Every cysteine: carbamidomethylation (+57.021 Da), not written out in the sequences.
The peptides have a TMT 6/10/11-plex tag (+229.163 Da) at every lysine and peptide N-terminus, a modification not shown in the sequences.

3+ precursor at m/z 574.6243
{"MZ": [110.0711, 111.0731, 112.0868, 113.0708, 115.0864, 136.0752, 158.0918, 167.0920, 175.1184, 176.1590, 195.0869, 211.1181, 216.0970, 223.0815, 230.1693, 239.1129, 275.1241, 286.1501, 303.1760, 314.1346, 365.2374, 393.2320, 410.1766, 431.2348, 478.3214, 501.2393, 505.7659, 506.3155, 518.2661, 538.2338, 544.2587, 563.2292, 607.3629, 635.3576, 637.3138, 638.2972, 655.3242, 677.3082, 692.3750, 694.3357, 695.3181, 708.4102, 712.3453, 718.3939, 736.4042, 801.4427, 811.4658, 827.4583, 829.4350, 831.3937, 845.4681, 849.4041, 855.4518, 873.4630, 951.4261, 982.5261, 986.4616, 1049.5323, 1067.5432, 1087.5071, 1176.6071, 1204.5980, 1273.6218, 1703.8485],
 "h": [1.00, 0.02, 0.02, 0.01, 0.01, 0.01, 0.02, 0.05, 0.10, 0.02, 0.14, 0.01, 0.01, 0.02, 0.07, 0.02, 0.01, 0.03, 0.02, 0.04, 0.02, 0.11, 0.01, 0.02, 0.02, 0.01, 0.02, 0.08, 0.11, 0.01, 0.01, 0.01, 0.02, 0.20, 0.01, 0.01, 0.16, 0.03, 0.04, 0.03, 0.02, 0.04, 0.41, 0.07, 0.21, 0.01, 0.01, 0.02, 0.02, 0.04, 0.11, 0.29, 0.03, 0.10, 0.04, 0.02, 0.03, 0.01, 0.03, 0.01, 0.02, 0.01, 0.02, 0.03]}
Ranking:
1) YIETHHGHSQQR: fairly confident
Molecular formula: C71[13C]4H113N24[15N]O22; Mass error: -5.0 ppm; Explained intensity: 92%; Cleavages seen: 11 of 11; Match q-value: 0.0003; Protein: Protein transport protein SEC23 (NEMVEDRAFT_v1g187740, A7SB00); Protein positions: 708-719; Taxon: Nematostella vectensis
Explained peaks:
175.1184	y1
303.1760	y2
431.2348	y3
518.2661	y4
655.3242	y5
712.3453	y6
849.4041	y7
986.4616	y8
1087.5071	y9
544.2587	y9++
393.2320	b1
506.3155	b2
635.3576	b3
736.4042	b4
873.4630	b5
505.7659	b6++
1067.5432	b7
1204.5980	b8
158.0918	y1-NH3
286.1501	y2-NH3
501.2393	y4-NH3
637.3138	y5-H2O
638.2972	y5-NH3
694.3357	y6-H2O
695.3181	y6-NH3
831.3937	y7-H2O
718.3939	b4-H2O
855.4518	b5-H2O
1049.5323	b7-H2O
1273.6218	b9-H2O
365.2374	a1
478.3214	a2
607.3629	a3
708.4102	a4
845.4681	a5
1176.6071	a8
167.0920	int. HG-CO
195.0869	int. HG
211.1181	int. TH-CO
216.0970	int. SQ
239.1129	int. TH
275.1241	int. HH
410.1766	int. GHSQ
110.0711	immonium H
112.0868	immonium R-NH3
136.0752	immonium Y
230.1693	intact tag
111.0731	immonium H isotope

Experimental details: Derived from Nematostella vectensis. The protease here was trypsin. Data acquired on Q Exactive.